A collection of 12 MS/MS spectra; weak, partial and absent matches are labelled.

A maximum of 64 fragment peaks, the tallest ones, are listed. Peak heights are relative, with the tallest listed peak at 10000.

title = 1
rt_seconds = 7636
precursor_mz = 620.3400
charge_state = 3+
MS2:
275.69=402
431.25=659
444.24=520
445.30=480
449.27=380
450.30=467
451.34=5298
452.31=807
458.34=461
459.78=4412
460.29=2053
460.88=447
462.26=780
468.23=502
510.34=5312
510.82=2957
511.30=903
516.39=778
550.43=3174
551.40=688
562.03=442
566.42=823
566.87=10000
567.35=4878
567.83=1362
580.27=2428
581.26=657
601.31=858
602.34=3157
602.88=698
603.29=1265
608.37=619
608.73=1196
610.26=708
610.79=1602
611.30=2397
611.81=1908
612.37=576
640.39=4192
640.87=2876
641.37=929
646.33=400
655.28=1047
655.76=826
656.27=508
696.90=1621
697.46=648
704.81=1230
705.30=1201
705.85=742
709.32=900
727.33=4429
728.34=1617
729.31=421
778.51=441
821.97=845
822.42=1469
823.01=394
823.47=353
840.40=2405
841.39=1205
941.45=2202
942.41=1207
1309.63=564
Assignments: [(451.34, "y1"), (550.43, "y2"), (275.69, "y2^2"), (431.25, "y5^2"), (459.78, "y6^2"), (510.34, "y7^2"), (566.87, "y8^2"), (640.39, "y9^2"), (696.90, "y10^2"), (778.51, "y11^2"), (821.97, "y12^2"), (580.27, "b5"), (727.33, "b6"), (840.40, "b7"), (941.45, "b8"), (1309.63, "b12"), (655.28, "b12^2"), (704.81, "b13^2"), (709.32, "b6-H2O"), (462.26, "b8-H2O^2"), (646.33, "b12-H2O^2"), (452.31, "y1 iso1"), (551.40, "y2 iso1"), (581.26, "b5 iso1"), (728.34, "b6 iso1"), (841.39, "b7 iso1"), (942.41, "b8 iso1")]
Best hit: DTSYLFITGPDVVK(itraq8)
Probability: 99%
Runners-up: none
Precursor mass error: -2.6 ppm
Source protein: Propionyl-CoA carboxylase beta chain, mitochondrial (PCCB, P05166)
Observed mass: 1857.998 Da

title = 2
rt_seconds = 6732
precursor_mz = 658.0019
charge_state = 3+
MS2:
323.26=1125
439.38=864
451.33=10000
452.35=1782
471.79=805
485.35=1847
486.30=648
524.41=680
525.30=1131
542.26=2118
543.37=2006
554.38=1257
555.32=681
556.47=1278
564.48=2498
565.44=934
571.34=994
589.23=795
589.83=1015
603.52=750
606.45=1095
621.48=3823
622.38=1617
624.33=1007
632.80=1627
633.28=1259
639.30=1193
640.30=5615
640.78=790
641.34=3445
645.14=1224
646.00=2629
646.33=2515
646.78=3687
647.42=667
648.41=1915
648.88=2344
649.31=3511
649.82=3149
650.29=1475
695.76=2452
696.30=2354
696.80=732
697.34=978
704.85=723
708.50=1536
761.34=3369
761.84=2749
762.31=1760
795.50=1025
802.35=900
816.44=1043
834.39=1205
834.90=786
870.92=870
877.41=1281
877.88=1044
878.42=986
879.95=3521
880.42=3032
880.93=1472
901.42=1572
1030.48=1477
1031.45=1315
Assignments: [(451.33, "y1"), (564.48, "y2"), (621.48, "y3"), (708.50, "y4"), (795.50, "y5"), (879.95, "y13^2"), (542.26, "b5"), (802.35, "b7"), (901.42, "b8"), (1030.48, "b9"), (589.23, "b10^2"), (632.80, "b11^2"), (704.85, "b13^2"), (761.34, "b14^2"), (603.52, "y3-H2O"), (524.41, "b5-H2O"), (525.30, "b5-NH3"), (452.35, "y1 iso1"), (565.44, "y2 iso1"), (622.38, "y3 iso1")]
Best hit: NVQAEEMVEFSSGLK(itraq8)
Probability: 99%
Runners-up: none
Precursor mass error: -4.4 ppm
Source protein: ATP synthase F(1) complex subunit alpha, mitochondrial (ATP5F1A, P25705)
Observed mass: 1970.984 Da

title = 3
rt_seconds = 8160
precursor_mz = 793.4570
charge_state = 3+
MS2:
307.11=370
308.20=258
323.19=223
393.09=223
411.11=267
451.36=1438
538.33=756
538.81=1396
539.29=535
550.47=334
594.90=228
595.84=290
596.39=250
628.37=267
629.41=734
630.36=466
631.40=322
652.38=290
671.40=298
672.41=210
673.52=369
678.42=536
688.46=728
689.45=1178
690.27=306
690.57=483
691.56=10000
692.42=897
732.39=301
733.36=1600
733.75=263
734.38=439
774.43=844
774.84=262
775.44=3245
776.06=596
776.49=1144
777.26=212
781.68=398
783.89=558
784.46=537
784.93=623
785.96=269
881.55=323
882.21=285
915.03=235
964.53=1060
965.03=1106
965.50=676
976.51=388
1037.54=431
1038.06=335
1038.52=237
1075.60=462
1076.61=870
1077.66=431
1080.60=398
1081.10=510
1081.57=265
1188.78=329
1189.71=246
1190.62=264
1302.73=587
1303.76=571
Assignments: [(451.36, "y1"), (550.47, "y2"), (678.42, "y3"), (1076.61, "y6"), (1190.62, "y7"), (595.84, "y7^2"), (976.51, "b6"), (1075.60, "b7"), (538.33, "b7^2"), (1188.78, "b8"), (594.90, "b8^2"), (1302.73, "b9"), (915.03, "b13^2"), (965.03, "b14^2"), (775.44, "y4-H2O"), (691.56, "b10-H2O^2"), (1077.66, "y6 iso1"), (1189.71, "b8 iso1")]
Best hit: (itraq8)-LYQGPIVLNPWDQVK(itraq8)
Probability: 99%
Runners-up: none
Precursor mass error: -5.4 ppm
Source protein: Alpha-S2-casein (CSN1S2, P02663)
Observed mass: 2377.349 Da

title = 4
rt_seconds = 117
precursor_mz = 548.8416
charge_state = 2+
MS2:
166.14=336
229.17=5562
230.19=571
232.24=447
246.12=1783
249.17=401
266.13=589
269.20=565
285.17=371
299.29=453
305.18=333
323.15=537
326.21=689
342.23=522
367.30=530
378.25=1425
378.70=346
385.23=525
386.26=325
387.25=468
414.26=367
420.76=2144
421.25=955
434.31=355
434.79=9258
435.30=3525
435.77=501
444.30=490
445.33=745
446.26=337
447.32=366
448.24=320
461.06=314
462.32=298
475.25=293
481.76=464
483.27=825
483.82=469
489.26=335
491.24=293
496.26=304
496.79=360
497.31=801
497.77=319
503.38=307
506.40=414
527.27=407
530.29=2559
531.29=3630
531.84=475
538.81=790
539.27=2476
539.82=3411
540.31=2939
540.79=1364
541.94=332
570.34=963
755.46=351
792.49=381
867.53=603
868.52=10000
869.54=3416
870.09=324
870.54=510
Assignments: none
Best hit: unidentified
Observed mass: 1095.669 Da

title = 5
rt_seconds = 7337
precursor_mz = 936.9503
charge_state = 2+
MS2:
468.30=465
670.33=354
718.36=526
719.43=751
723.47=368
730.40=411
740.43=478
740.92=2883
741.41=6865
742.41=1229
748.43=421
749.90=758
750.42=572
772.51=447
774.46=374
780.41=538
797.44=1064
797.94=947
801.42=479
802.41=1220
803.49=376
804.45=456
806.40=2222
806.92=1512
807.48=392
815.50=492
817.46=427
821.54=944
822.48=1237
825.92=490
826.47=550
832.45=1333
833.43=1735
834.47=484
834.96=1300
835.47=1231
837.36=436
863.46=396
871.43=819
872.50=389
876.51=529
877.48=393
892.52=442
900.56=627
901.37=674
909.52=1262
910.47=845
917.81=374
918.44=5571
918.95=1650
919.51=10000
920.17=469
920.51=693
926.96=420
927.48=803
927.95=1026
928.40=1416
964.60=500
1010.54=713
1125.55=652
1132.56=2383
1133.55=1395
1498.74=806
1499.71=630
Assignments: [(748.43, "y8"), (863.46, "y9"), (964.60, "y10"), (1132.56, "y12"), (468.30, "b1"), (670.33, "b3"), (741.41, "b4"), (909.52, "b6"), (1010.54, "b7"), (1125.55, "b8"), (1498.74, "b13"), (730.40, "y8-H2O"), (723.47, "b4-H2O"), (927.95, "precursor-H2O^2"), (742.41, "b4 iso1"), (910.47, "b6 iso1"), (1133.55, "y12 iso1"), (1499.71, "b13 iso1")]
Best hit: (itraq8)-YDSAPATDGSGTALGW
Probability: 90%
Runners-up: none
Precursor mass error: +0.9 ppm
Source protein: Streptavidin (P22629)
Observed mass: 1871.886 Da

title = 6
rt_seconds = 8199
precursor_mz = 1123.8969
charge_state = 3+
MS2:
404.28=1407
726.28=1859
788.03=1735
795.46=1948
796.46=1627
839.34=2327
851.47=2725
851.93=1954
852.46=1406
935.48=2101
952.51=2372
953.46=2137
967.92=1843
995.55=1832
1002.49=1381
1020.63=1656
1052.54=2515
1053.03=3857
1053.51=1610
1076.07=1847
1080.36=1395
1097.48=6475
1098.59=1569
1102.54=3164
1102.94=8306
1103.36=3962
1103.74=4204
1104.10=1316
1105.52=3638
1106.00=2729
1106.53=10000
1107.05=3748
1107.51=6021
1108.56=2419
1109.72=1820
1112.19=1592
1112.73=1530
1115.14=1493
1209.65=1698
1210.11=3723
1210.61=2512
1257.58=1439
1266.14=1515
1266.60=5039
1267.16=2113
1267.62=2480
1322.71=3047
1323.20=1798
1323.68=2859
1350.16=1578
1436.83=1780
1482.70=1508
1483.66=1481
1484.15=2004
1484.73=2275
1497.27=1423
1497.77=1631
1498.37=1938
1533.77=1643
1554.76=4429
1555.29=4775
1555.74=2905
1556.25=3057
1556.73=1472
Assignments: [(726.28, "y6"), (839.34, "y7"), (952.51, "y8"), (1266.60, "y11"), (1482.70, "y13"), (967.92, "y17^2"), (1484.15, "y26^2"), (404.28, "b1"), (795.46, "b4"), (995.55, "b6"), (1436.83, "b10"), (851.47, "b12^2"), (1053.03, "b16^2"), (1102.94, "b17^2"), (1210.11, "b19^2"), (1266.14, "b20^2"), (1322.71, "b21^2"), (1497.27, "b24^2"), (1554.76, "b25^2"), (935.48, "y8-NH3 or b14-H2O^2")]
Best hit: (itraq8)-VLYDAEISQIHQSVTDTNVILSM(ox)DN(deam)SR
Probability: 90%
Runners-up: none
Precursor mass error: -0.7 ppm
Source protein: Keratin, type II cytoskeletal 2 epidermal (KRT2, P35908)
Observed mass: 3368.669 Da

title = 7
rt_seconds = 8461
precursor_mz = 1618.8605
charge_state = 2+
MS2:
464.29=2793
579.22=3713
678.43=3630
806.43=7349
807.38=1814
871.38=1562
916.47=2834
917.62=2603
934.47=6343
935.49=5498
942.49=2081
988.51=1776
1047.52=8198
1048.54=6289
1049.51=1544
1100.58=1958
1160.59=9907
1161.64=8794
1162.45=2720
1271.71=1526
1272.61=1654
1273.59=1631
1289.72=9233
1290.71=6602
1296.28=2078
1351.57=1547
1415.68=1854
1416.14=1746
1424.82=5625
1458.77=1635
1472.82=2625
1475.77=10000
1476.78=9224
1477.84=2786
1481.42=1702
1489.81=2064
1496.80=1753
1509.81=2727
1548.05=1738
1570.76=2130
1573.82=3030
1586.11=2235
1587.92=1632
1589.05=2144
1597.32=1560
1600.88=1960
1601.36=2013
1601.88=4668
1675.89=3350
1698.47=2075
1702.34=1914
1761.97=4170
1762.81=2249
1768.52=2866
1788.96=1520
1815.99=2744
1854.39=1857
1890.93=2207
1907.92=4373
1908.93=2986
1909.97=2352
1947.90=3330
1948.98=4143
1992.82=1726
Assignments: [(464.29, "y4"), (579.22, "y5"), (678.43, "y6"), (806.43, "y7"), (934.47, "y8"), (1047.52, "y9"), (1160.59, "y10"), (1289.72, "y11"), (1475.77, "y12"), (1907.92, "y13"), (1296.28, "y19^2"), (1100.58, "b9"), (1761.97, "b12"), (1481.42, "b22^2"), (916.47, "y8-H2O"), (1272.61, "y11-NH3"), (1458.77, "y12-NH3"), (1890.93, "y13-NH3"), (871.38, "b7-NH3"), (807.38, "y7 iso1"), (1048.54, "y9 iso1"), (1161.64, "y10 iso1"), (1273.59, "y11-NH3 iso1"), (1290.71, "y11 iso1"), (1476.78, "y12 iso1"), (1762.81, "b12 iso1"), (1908.93, "y13 iso1")]
Best hit: FLEQQNQVLQTK(itraq8)WELLQQVDTSTR
Probability: 99%
Runners-up: none
Precursor mass error: -2.5 ppm
Source protein: Keratin, type II cytoskeletal 1 (KRT1, P04264)
Observed mass: 3235.706 Da

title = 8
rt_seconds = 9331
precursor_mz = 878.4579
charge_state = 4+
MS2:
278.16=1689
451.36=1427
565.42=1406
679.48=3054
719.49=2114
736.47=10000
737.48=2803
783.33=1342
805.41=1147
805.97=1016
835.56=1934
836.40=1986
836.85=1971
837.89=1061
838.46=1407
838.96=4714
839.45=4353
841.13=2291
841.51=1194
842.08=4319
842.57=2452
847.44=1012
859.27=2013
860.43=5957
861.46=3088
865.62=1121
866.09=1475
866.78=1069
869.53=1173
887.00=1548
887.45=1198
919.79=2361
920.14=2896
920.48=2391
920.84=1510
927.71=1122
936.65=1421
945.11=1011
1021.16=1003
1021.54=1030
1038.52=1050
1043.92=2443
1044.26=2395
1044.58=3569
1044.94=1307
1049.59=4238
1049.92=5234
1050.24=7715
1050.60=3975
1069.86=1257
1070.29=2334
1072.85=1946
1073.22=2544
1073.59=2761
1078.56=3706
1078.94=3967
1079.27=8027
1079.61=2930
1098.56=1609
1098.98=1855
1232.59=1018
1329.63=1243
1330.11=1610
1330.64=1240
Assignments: [(451.36, "y1"), (565.42, "y2"), (679.48, "y3"), (736.47, "y4"), (835.56, "y5"), (936.65, "y6"), (1049.59, "y7"), (1078.94, "y23^3"), (278.16, "b2"), (719.49, "y4-NH3"), (1098.56, "b9-H2O"), (1329.63, "b11-NH3 or b20-H2O^2"), (737.48, "y4 iso1")]
Best hit: NYSPYYNTIDDLK(itraq8)DQIVDLTVGNNK(itraq8)
Probability: 90%
Runners-up: none
Precursor mass error: -3.3 ppm
Source protein: Keratin, type I cytoskeletal 9 (KRT9, P35527)
Observed mass: 3509.802 Da

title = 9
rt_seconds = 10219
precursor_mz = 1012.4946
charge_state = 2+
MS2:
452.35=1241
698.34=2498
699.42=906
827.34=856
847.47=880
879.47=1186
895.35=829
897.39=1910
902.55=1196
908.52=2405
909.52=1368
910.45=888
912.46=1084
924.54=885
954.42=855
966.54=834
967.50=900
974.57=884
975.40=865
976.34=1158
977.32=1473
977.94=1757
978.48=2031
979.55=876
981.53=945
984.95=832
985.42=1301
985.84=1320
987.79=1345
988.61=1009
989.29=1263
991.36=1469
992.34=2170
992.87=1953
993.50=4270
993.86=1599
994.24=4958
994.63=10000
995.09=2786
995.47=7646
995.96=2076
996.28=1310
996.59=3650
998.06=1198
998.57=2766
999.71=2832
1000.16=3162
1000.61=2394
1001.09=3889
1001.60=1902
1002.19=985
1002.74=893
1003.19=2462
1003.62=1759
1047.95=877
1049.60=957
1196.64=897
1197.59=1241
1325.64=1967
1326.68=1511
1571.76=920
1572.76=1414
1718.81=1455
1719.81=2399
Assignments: [(902.55, "y7"), (1049.60, "y8"), (1196.64, "y9"), (1325.64, "y10"), (1571.76, "y12"), (452.35, "b1"), (698.34, "b3"), (827.34, "b4"), (974.57, "b5"), (1718.81, "b11-NH3"), (1003.19, "precursor-H2O^2"), (699.42, "b3 iso1"), (1326.68, "y10 iso1")]
Best hit: (itraq8)-FMDEFFEQVEEIR via the M+1 peak
Probability: 65%
Runners-up: another sequence or form (35%)
Observed mass: 2022.975 Da (M+1 peak)

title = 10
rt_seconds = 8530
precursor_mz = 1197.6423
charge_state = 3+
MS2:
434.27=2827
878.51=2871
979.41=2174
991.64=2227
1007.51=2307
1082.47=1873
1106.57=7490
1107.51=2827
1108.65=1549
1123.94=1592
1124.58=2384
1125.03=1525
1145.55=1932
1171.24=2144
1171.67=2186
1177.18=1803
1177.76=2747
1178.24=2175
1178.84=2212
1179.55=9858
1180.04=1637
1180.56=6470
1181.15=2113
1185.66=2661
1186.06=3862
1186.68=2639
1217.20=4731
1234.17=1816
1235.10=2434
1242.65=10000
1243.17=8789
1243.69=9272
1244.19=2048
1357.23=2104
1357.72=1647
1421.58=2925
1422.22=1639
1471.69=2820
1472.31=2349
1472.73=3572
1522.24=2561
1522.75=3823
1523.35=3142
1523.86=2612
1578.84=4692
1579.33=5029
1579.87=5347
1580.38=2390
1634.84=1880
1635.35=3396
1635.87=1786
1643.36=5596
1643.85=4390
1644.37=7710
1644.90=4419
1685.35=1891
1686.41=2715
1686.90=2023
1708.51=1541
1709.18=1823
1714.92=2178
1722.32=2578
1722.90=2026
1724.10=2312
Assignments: [(1007.51, "y14^2"), (1186.06, "y17^2"), (1242.65, "y18^2"), (1421.58, "y21^2"), (1471.69, "y22^2"), (1522.75, "y23^2"), (1579.33, "y24^2"), (434.27, "b1"), (878.51, "b5"), (991.64, "b6"), (1106.57, "b7"), (1708.51, "b24^2"), (1686.90, "b12-H2O"), (1107.51, "b7 iso1")]
Best hit: (itraq8)-ELTTEIDNNIEQISSYK(itraq8)SEITELRR via the M+1 peak
Probability: 55%
Runners-up: (itraq8)-ELTTEIDN(deam)NIEQISSYK(itraq8)SEITELRR (20%); (itraq8)-ELTTEIDNN(deam)IEQISSYK(itraq8)SEITELRR (10%); another sequence or form (15%)
Source protein: Keratin, type I cytoskeletal 10 (KRT10, P13645)
Observed mass: 3589.905 Da (M+1 peak)

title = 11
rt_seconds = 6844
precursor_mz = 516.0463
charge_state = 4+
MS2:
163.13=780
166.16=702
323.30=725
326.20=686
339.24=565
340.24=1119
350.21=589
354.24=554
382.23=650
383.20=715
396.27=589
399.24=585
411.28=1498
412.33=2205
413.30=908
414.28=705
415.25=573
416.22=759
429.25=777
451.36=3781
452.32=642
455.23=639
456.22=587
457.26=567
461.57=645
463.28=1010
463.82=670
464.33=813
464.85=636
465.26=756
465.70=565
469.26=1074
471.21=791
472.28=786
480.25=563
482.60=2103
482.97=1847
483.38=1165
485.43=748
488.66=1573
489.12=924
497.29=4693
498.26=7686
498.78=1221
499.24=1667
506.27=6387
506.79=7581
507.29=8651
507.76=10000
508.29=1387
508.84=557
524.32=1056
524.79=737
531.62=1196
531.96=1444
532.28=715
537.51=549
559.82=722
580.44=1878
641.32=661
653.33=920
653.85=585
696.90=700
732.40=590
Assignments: [(451.36, "y1"), (580.44, "y2"), (524.32, "y7^2"), (559.82, "y8^2"), (340.24, "b6^2"), (507.76, "b9^2"), (463.28, "b8-H2O^2"), (498.78, "b9-H2O^2"), (653.33, "b12-H2O^2"), (452.32, "y1 iso1")]
Best hit: IHFPLATYAPVISAEK(itraq8)
Probability: 70%
Runners-up: another sequence or form (30%)
Observed mass: 2060.156 Da

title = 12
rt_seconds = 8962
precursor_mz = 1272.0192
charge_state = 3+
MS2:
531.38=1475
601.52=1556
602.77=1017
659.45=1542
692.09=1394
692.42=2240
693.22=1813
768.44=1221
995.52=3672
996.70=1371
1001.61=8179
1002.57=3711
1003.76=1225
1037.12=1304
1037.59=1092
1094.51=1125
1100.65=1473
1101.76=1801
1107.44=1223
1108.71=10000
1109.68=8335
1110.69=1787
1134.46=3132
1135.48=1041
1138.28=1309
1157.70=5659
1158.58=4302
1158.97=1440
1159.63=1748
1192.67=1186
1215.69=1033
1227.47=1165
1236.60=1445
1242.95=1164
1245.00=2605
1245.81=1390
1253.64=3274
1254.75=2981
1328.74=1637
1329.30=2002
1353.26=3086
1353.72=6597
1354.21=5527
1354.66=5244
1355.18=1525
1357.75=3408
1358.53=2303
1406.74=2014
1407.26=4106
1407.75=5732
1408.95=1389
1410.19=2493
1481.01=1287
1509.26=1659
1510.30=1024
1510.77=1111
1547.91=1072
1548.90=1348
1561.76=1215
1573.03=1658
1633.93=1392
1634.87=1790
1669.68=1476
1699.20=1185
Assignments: [(692.42, "y6"), (1001.61, "y9"), (1100.65, "y10"), (1157.70, "y11"), (1407.75, "y13"), (1134.46, "y21^2"), (1353.26, "y25^2"), (1410.19, "y26^2"), (1699.20, "y31^2"), (531.38, "b2"), (659.45, "b3"), (1547.91, "b11"), (1634.87, "b12"), (995.52, "b15^2"), (1329.30, "b21^2"), (1357.75, "b22^2"), (1407.26, "b23^2"), (1561.76, "b26^2"), (1037.12, "b16-H2O^2"), (1002.57, "y9 iso1"), (1158.58, "y11 iso1"), (1408.95, "y13 iso1")]
Best hit: (itraq8)-LIQHAQ(deam)IPPEDSEIITNMAHLGVPIVTDSTLR
Probability: 30%
Runners-up: (itraq8)-LIQHAQIPPEDSEIITN(deam)MAHLGVPIVTDSTLR (20%); (itraq8)-LIQ(deam)HAQIPPEDSEIITNMAHLGVPIVTDSTLR (15%); (itraq8)-LIQHAQIPPEDSEIITNMAHLGVPIVTDSTLR via the M+1 peak (10%); another sequence or form (25%)
Observed mass: 3813.036 Da

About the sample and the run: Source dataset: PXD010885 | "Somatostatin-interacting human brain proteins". The sample under study is from Homo sapiens. The sample: material: brain frontal lobe extract; clinical group: non-dementia postmortem; extract: streptavidin affinity capture eluate with biotinylated somatostatin peptide baits; mixed baits: SST28, SST14, SST14Δ7–10 control. The sample was digested using trypsin. Instrument used: Orbitrap Fusion ETD. Fragmentation used: CID. MS2 resolution: low (0.5 m/z tolerance).